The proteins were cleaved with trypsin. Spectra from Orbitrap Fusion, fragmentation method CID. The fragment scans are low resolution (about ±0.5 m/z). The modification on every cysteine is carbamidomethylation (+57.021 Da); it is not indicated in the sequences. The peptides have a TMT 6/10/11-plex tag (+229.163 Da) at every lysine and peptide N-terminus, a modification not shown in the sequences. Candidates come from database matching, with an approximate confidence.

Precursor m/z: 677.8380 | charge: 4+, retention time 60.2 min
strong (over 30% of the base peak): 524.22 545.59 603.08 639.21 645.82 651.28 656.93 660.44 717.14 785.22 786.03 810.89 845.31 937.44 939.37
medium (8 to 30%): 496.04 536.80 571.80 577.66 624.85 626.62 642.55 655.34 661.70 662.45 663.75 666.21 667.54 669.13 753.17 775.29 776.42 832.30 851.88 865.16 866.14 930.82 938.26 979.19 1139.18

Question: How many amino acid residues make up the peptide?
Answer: Length: 19 residues.

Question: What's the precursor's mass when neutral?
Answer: Using (m/z − 1.00728) × 4, the mass is 2707.323 Da.

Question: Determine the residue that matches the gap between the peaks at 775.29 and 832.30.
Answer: The interval measures 57.01 and matches glycine (G), residue mass 57.02.

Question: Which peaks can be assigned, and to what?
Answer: 660.44 y9++, 717.14 y10++, 785.22 y11++, 524.22 y11+++, 939.37 y13++, 626.62 y13+++, 775.29 b5, 832.30 b6, 639.21 b9++, 753.17 b11++, 865.16 y12++ or b13-H2O++, 776.42 b5 iso1

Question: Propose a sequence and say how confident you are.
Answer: DISTEGFCHLDDQNSEVKR - confident, 99%

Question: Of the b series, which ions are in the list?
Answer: b5, b6, b9 and b11.

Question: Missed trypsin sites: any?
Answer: 1 skipped, after K18.

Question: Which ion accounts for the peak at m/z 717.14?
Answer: The ion observed at m/z 717.14 is y10++. It represents the last 10 residues (LDDQNSEVKR), charge 2+.